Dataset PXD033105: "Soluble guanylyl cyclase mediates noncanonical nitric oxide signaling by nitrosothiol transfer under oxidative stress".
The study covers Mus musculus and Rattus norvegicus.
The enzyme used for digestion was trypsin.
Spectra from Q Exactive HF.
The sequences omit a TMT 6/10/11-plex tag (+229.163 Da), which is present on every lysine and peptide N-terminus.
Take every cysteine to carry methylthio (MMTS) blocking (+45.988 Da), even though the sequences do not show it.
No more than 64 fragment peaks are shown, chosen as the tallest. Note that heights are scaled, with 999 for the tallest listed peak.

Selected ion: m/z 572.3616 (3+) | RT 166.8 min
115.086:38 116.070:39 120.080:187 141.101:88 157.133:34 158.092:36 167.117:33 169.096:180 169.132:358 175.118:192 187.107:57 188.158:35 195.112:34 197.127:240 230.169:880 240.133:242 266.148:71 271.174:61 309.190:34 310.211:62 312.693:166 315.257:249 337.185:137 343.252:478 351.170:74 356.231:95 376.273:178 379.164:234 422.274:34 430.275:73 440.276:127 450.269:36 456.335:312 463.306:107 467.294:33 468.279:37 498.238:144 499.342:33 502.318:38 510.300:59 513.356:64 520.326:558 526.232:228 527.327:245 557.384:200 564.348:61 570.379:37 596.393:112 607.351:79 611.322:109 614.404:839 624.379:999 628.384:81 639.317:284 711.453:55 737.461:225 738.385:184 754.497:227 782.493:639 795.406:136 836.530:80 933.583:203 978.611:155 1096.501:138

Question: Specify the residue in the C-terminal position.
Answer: The residue is arginine (R).

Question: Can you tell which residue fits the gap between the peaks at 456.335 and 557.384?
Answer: The difference is 101.049, which corresponds to threonine (T), residue mass 101.048.

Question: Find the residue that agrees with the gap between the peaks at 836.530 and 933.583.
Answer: A difference of 97.053 is observed; it matches proline (P), residue mass 97.053.

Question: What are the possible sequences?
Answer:
- IITGPAPVLPPAALR 0.99

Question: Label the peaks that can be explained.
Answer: y6 at 624.379, tag ion at 230.169, b4 at 614.404, b6 at 782.493, b1 at 343.252, internal PV-CO at 169.132, b2 at 456.335, a1 at 315.257, y5 at 527.327, internal PAA at 240.133, internal PV at 197.127, a6 at 754.497, y7 at 737.461, y9 at 933.583, b3 at 557.384, y1 at 175.118, internal PA at 169.096, y6(2+) at 312.693, b8 at 978.611, internal PPAA at 337.185, b4-H2O at 596.393, internal PA-CO at 141.101, y8 at 836.530, y6-NH3 at 607.351, y4 at 430.275, internal PAP at 266.148, internal PVL at 310.211, y2-NH3 at 271.174, y5-NH3 at 510.300, b5 at 711.453, internal PPAAL at 450.269, y1-NH3 at 158.092, internal PP at 195.112, y9(2+) at 467.294, internal PP-CO at 167.117

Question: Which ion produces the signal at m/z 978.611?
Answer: m/z 978.611: b8, the first 8 residues (IITGPAPV), charge 1+.

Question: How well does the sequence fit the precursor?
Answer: Using the theoretical m/z of 572.3642, one obtains an error of -4.6 ppm.

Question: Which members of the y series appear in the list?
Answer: y1, y4, y5, y6, y7, y8 and y9.

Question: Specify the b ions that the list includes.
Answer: b1, b2, b3, b4, b5, b6 and b8.